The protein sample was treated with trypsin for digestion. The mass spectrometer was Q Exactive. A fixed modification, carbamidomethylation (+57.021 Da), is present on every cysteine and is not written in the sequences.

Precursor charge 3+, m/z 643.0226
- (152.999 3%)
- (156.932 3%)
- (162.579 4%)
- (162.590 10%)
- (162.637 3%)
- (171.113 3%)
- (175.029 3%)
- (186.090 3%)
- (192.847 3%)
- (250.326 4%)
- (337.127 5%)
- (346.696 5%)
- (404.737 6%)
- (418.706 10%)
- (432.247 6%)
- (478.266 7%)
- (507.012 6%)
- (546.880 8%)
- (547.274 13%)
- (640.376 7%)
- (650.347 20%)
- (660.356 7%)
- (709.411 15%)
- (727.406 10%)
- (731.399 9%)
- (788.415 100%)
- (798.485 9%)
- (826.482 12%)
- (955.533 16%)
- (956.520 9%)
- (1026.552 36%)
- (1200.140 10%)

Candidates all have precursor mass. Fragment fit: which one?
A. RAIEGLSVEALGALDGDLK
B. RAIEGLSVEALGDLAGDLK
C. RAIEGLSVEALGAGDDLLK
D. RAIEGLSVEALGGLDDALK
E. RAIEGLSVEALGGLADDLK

A, peptide RAIEGLSVEALGALDGDLK. b and y ions with a match: 11 for A, 9 for B, 9 for C, 8 for D and 8 for E.

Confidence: very strong
Marked peaks:
171.113	int(GL)
404.737	b8-H2O++
432.247	y4
478.266	b9++
547.274	y5
640.376	b6
660.356	y6
709.411	b7-H2O
727.406	b7
731.399	y7
788.415	y8
798.485	a8
826.482	b8
955.533	b9
1026.552	b10